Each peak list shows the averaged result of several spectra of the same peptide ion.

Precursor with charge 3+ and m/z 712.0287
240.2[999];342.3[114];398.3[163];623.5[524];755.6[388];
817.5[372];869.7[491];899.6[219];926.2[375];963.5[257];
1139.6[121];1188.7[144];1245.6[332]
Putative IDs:
1. (ac)-KIIIDTYGGWGAHGGGAFSGK (prob. 70%)
2. K(ac)IIIDTYGGWGAHGGGAFSGK (prob. 20%)
Fragment annotation (top candidate):
623.5 → y7 or y14²⁺
869.7 → y18²⁺
755.6 → y16²⁺
926.2 → y19²⁺
817.5 → y9
1245.6 → y14
1188.7 → y13

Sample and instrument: Species of origin: Zea mays. Method used for fragmentation: HCD. Fragments were measured at unit resolution, so match them within 0.5 m/z.